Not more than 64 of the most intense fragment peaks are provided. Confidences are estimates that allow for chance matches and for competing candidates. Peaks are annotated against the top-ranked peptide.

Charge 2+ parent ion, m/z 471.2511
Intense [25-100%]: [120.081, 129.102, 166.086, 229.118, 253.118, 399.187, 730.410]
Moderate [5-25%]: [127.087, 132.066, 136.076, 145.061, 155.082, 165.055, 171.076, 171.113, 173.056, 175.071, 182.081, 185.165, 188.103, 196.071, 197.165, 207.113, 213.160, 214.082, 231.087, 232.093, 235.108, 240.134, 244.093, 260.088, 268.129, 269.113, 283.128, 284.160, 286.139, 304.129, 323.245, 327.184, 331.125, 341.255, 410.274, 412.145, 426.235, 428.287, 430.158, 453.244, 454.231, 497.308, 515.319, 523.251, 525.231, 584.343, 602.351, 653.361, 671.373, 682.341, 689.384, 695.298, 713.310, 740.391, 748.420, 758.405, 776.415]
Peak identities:
- 120.081: F immonium
- 166.086: y1
- 235.108: y2-H2O
- 253.118: y2
- 323.245: b3-H2O
- 341.255: b3
- 410.274: b4-H2O
- 428.287: b4
- 497.308: b5-H2O
- 515.319: b5
- 584.343: b6-H2O
- 602.351: b6
- 671.373: b7-H2O
- 689.384: b7
- 748.420: a8
- 758.405: b8-H2O
- 776.415: b8
Call: KVISSSSSF (confidence 0.99)
Mods: none
Elemental formula: C41H68N10O15
Theoretical neutral mass: 940.4866 Da
Intensity explained: 38%
Backbone bonds with an ion: 6 of 8
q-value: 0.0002
Source protein: Zinc finger protein 721 (ZNF721, Q8TF20)
Protein's organism: Homo sapiens
Observed mass: 940.488 Da
Stretches of unproven order: K1-I3

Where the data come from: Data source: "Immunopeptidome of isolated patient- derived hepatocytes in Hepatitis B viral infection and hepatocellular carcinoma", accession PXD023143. organism=Homo sapiens. Sample conditions: extract: HLA-I bound peptides (immunoprecipitation). Digestion: none; peptides measured without protease treatment. Instrument: Orbitrap Fusion Lumos; fragmentation: HCD.